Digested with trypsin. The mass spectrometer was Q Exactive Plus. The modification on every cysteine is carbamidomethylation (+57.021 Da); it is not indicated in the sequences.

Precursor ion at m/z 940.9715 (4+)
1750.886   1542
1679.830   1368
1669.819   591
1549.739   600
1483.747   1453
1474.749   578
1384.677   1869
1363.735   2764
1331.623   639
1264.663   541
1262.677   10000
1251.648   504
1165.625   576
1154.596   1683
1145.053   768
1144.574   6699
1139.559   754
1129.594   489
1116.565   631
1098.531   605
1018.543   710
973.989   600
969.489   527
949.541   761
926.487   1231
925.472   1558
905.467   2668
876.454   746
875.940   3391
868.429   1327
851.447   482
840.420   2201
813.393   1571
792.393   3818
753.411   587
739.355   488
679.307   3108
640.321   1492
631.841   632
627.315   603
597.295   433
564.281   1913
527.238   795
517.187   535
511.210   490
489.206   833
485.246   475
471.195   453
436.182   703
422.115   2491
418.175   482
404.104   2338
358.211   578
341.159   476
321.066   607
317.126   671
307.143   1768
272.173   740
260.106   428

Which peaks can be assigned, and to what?
307.143 (y2 +CK) | 436.182 (y3 +E) | 564.281 (y4 +K) | 679.307 (y5 +D) | 792.393 (y6 +I) | 905.467 (y7 +I) | 1018.543 (y8 +L) | 1165.625 (y9 +F) | 1262.677 (y10 +P) | 631.841 (y10++) | 1363.735 (y11 +T) | 1679.830 (y14 +GMQ) | 840.420 (y14++) | 1750.886 (y15 +A) | 875.940 (y15++) | 925.472 (y16++ +V) | 1139.559 (y20++) | 1474.749 (y26++) | 627.315 (b6) | 813.393 (b7 +W) | 926.487 (b8 +L) | 1154.596 (b10 +LD) | 1384.677 (b12 +TE) | 1483.747 (b13 +V) | 1669.819 (b15 +GE) | 418.175 (y3-H2O) | 260.106 (internal-MQ) | 317.126 (internal-GMQ) | 341.159 (internal-PGW) | 358.211 (internal-PFL) | 527.238 (internal-PGWW) | 640.321 (internal-PGWWL) | 753.411 (internal-PGWWLL)

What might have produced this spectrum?
ASKPGWWLLDTEVGENQVAGMQTPFLIIDKECK - 99%

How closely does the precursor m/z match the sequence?
Error -1.9 ppm vs. calculated m/z 940.9733.

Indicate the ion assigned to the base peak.
m/z 1262.677 is assigned as y10, that is, the last 10 residues (PFLIIDKECK), charge 1+.

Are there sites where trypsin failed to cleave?
1, namely after K30.